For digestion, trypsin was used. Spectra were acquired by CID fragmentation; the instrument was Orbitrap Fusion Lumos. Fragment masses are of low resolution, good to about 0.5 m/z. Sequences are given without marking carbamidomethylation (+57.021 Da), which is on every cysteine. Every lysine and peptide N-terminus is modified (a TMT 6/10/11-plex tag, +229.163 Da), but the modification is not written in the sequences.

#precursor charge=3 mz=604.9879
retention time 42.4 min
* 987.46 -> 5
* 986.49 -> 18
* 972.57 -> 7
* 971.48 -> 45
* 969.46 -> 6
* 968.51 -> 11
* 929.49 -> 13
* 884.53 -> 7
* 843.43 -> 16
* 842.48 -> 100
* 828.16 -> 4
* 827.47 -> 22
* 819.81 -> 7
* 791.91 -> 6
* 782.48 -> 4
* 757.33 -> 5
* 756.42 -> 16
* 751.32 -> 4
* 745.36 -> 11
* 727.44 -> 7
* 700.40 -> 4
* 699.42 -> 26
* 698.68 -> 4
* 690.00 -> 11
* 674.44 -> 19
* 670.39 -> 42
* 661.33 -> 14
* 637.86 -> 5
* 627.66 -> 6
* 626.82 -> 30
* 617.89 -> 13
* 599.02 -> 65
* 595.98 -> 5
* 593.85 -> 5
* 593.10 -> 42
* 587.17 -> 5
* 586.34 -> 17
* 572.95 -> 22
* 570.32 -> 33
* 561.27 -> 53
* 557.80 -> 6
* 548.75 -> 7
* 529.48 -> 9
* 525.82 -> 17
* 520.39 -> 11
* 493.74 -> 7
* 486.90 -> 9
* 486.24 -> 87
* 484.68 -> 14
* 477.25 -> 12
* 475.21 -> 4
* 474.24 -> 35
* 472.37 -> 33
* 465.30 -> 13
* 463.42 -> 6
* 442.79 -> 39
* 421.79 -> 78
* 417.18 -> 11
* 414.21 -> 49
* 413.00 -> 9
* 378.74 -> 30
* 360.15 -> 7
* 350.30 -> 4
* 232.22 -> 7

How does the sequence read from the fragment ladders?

The precursor appears at m/z 604.9879 with charge 3+; its neutral mass is 1811.942 Da.

y series read C-terminus first; origin at water plus a proton (19.018):
y2 232.22: +213.20 = a gap that could be G + R, or N + V
y3 360.15: +127.93 = Q
y4 417.18: +57.03 = G
y5 474.24: +57.06 = G
y6 561.27: +87.03 = S
y7 674.44: +113.17 = L/I
y8 745.36: +70.92 = A
y9 842.48: +97.12 = P
y10 929.49: +87.01 = S
y11 986.49: +57.00 = G
From: last y ion; to: whole peptide (MH+); difference: 826.46 = a gap, left open

With a proton (1.007) as the starting point, the b ladder from the N-terminus reads:
b? 472.37: +471.36 = a gap that could be E + L/I, or N + Q, after taking off the terminal +229.16
b? 586.34: +113.97 = maybe N, or G + G
b? 699.42: +113.08 = L/I
b? 756.42: +57.00 = G
b? 827.47: +71.05 = A
b? 884.53: +57.06 = G
b? 971.48: +86.95 = S

Reading, N- to C-terminus: <471.36><113.97>LGAGSPALSGGQ<213.20> (unresolved stretches are given as masses). L is written for L/I.

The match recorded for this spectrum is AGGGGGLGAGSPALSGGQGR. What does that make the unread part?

The gap of 471.36 is (+229.16)-AGGG, calculated 471.264.
The gap of 113.97 is GG, calculated 114.043.
The gap of 213.20 is GR, calculated 213.123.
Calculated mass 1811.944 Da; observed 1811.942 Da.

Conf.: firm
Marked peaks:
- y9+, 842.48
- b11++, 486.24
- y9++, 421.79
- p-H2O+++, 599.02
- y6+, 561.27
- b11+, 971.48
- b15++, 670.39
- b10++, 442.79
- y5+, 474.24
- b13++, 570.32
- b4+, 472.37
- b14++, 626.82
- b7+, 699.42
- b9+, 827.47
- y7+, 674.44
- y11+, 986.49
- b12-H2O++, 525.82
- b6+, 586.34
- b8+, 756.42
- y9+ 13C, 843.43
- b15-H2O++, 661.33
- y10++, 465.30
- y10+, 929.49
- b14-H2O++, 617.89
- b11-H2O++, 477.25
- b16-H2O++, 690.00
- y8+, 745.36
- y4+, 417.18
- y12-H2O++, 520.39
- y11-H2O+, 968.51
- y12++, 529.48
- b11+ 13C, 972.57
- y13-H2O++, 548.75
- y11++, 493.74
- y2+, 232.22
- y3+, 360.15
- b10+, 884.53
- y13++, 557.80
- b8+ 13C, 757.33
- b6+ 13C, 587.17
- y11+ 13C, 987.46
- y5+ 13C, 475.21
- b7+ 13C, 700.40
- b18-H2O++, 782.48